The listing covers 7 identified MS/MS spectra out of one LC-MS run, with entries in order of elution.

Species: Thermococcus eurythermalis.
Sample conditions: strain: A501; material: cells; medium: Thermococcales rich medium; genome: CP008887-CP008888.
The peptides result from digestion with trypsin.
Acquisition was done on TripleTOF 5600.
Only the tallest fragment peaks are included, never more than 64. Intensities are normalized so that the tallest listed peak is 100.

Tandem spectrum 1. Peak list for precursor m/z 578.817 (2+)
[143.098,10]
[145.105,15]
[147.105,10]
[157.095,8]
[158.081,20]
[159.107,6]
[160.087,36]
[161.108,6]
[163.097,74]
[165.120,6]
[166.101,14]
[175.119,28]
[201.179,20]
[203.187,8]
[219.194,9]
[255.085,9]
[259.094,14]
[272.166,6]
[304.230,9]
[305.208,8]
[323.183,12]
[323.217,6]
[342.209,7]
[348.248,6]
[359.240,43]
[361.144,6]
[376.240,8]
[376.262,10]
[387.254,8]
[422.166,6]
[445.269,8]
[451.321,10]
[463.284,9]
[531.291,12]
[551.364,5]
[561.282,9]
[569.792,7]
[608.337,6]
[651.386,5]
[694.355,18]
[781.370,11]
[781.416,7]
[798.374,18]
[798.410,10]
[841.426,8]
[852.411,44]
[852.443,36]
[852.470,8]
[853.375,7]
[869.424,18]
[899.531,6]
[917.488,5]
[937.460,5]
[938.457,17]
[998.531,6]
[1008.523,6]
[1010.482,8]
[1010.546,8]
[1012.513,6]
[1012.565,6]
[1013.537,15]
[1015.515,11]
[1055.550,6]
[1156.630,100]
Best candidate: (itraq8)-ASYGDALR (very high)
Bonds covered: 6 of 7 | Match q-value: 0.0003 | Measured neutral mass: 1155.619 Da | Residues whose order the peaks leave open: G4-D5
Labelled peaks: y1 = 175.119 | y3-NH3 = 342.209 | a1 = 348.248 | y3 = 359.240 | b2-H2O = 445.269 | b2 = 463.284 | y5 = 531.291 | b3-H2O = 608.337 | y6 = 694.355 | y7 = 781.370 | b6 = 869.424 | p = 1156.630

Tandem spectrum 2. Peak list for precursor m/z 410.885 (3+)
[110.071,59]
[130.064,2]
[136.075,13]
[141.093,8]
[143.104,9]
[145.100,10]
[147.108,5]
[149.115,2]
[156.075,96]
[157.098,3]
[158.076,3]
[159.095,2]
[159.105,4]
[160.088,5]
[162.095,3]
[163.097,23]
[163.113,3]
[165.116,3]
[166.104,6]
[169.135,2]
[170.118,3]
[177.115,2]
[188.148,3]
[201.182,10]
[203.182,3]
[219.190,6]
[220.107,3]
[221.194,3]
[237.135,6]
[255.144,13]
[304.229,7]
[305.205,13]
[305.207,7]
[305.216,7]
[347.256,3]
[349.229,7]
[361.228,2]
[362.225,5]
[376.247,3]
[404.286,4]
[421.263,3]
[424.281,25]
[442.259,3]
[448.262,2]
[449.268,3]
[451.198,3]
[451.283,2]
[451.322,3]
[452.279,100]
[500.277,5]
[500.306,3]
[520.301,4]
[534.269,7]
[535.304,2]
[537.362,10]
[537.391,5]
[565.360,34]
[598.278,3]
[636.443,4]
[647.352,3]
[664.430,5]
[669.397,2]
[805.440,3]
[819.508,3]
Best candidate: (itraq8)-GSALFM(ox)ER (high)
Bonds covered: 3 of 7 | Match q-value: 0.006 | Measured neutral mass: 1229.633 Da | Residues whose order the peaks leave open: G1-S2, L4-F5, M6-R8
Labelled peaks: a2 = 421.263 | b2 = 449.268 | y3 = 451.198 | b3 = 520.301 | y4-CH4SO = 534.269 | y5-CH4SO = 647.352

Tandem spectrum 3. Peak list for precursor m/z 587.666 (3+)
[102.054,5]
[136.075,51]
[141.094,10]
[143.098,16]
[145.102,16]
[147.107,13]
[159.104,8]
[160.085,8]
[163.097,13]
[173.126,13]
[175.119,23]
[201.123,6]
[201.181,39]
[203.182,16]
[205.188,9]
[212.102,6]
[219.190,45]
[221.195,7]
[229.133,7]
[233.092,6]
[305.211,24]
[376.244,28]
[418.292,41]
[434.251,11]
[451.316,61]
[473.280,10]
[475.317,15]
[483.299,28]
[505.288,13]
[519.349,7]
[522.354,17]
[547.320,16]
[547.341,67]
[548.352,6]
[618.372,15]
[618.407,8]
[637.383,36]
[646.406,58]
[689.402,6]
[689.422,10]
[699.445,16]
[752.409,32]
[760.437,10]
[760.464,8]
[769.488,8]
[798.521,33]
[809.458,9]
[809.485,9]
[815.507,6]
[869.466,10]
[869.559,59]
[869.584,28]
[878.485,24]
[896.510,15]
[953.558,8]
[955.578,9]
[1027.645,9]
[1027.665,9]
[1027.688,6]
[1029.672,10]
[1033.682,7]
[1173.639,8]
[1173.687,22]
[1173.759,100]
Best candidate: (itraq8)-LEVYSLDGEK(itraq8) (very high)
Bonds covered: 8 of 9 | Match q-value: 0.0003 | Measured neutral mass: 1759.976 Da | Residues whose order the peaks leave open: G8-E9
Labelled peaks: imm E = 102.054 | imm Y = 136.075 | cleaved tag = 305.211 | b1 = 418.292 | y1 = 451.316 | a2 = 519.349 | b2 = 547.341 | a3 = 618.407 | y3 = 637.383 | b3 = 646.406 | y4 = 752.409 | b4 = 809.458 | b5-H2O = 878.485 | b5 = 896.510

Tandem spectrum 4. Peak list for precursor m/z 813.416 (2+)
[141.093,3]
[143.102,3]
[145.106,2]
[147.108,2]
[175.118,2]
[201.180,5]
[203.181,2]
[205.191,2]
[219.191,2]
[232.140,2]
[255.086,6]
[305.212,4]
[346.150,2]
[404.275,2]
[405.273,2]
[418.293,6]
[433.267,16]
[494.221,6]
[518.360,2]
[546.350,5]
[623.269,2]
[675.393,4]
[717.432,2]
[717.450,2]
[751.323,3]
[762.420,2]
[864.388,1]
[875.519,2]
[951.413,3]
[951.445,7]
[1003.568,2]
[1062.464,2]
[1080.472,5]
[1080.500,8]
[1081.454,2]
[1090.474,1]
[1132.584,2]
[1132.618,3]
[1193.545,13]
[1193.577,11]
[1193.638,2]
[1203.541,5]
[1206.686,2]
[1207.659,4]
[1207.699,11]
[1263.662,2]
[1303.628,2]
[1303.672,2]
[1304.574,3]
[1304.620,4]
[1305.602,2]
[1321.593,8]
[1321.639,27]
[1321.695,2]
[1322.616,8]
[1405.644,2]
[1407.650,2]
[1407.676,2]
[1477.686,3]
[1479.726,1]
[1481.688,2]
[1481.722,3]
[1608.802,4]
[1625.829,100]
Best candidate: (itraq8)-QIESIQEMMGR (very high)
Bonds covered: 10 of 10 | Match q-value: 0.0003 | Measured neutral mass: 1624.817 Da | Residues whose order the peaks leave open: none
Labelled peaks: y1 = 175.118 | y2 = 232.140 | cleaved tag = 305.212 | y3-NH3 = 346.150 | a1 = 405.273 | b1 = 433.267 | y4 = 494.221 | a2 = 518.360 | b2 = 546.350 | y5 = 623.269 | b3 = 675.393 | y6 = 751.323 | b4 = 762.420 | b5 = 875.519 | y8 = 951.445 | b6 = 1003.568 | y9-H2O = 1062.464 | y9 = 1080.472 | b7 = 1132.618 | y10 = 1193.577 | b8 = 1263.662 | p = 1625.829

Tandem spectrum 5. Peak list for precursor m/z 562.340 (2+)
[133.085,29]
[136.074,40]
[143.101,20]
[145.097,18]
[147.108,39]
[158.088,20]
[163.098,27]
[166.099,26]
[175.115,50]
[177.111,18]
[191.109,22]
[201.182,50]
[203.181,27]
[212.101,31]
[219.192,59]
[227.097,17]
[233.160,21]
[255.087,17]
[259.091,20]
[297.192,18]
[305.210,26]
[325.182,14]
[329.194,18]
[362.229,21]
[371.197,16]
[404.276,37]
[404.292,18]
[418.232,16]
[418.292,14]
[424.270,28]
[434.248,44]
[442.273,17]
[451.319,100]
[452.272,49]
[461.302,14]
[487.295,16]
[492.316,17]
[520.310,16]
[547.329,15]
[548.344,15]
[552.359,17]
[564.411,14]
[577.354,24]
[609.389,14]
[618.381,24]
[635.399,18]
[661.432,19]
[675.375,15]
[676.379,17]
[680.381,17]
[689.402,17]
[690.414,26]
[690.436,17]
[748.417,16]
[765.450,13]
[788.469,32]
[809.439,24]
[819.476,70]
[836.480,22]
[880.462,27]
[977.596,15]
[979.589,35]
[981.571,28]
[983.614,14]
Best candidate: (itraq8)-EIAAFLR (high)
Bonds covered: 6 of 6 | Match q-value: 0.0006 | Measured neutral mass: 1122.665 Da | Residues whose order the peaks leave open: none
Labelled peaks: y1-NH3 = 158.088 | y1 = 175.115 | cleaved tag = 305.210 | b1 = 434.248 | b2 = 547.329 | y5 = 577.354 | b3 = 618.381 | b4 = 689.402 | y6 = 690.436 | b5 = 836.480

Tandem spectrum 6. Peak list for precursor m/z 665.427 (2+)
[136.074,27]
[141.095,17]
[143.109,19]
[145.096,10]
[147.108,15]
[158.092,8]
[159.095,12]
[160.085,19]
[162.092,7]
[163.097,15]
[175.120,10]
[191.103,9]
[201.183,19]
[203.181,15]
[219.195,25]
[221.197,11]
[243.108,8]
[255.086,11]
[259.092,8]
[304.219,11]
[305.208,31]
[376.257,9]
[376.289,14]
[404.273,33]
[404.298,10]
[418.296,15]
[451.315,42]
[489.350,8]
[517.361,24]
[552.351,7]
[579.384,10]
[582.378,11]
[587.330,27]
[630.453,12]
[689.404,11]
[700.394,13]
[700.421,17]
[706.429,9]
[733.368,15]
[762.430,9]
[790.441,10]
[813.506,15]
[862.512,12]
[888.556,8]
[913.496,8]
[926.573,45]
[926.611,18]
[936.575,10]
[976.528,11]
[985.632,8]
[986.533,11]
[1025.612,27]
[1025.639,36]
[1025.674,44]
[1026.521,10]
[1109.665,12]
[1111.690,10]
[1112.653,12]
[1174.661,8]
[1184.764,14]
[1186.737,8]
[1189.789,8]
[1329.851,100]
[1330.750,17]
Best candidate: (itraq8)-VLILGGGALGR (very high)
Bonds covered: 6 of 10 | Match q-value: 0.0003 | Measured neutral mass: 1328.839 Da | Residues whose order the peaks leave open: G5-A8, L9-G10
Labelled peaks: y1-NH3 = 158.092 | y1 = 175.120 | internal GGGA = 243.108 | a1 = 376.289 | b1 = 404.273 | b2 = 517.361 | y7 = 587.330 | b3 = 630.453 | y8 = 700.421 | y9 = 813.506 | y10 = 926.573 | b8 = 985.632

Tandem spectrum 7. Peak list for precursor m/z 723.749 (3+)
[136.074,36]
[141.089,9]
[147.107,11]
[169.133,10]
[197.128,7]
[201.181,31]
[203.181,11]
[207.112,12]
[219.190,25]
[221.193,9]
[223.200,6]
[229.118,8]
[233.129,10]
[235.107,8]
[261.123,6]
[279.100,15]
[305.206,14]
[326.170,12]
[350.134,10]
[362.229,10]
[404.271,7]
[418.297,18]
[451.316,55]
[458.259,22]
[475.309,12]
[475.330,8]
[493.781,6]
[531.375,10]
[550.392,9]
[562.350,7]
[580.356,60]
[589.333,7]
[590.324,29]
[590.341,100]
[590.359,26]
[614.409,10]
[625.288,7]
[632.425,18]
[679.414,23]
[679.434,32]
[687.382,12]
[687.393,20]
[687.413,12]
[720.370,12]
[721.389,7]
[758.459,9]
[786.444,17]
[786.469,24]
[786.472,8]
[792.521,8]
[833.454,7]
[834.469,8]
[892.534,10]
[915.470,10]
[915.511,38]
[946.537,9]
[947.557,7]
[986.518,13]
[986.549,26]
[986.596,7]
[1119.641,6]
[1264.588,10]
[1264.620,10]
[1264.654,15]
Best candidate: (itraq8)-GLDPVEAYDLIVEK(itraq8) (high)
Bonds covered: 12 of 13 | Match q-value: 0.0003 | Measured neutral mass: 2168.225 Da | Residues whose order the peaks leave open: Y8-D9
Labelled peaks: imm Y = 136.074 | internal PV-CO = 169.133 | internal PV = 197.128 | internal AY-CO = 207.112 | internal LD = 229.118 | internal AY = 235.107 | internal LDP = 326.170 | internal AYD = 350.134 | b1 = 362.229 | y1 = 451.316 | b2 = 475.309 | a3 = 562.350 | y2 = 580.356 | b3 = 590.341 | y3 = 679.434 | b4 = 687.393 | b5 = 786.469 | y4 = 792.521 | b6 = 915.511 | b7 = 986.549 | b9 = 1264.620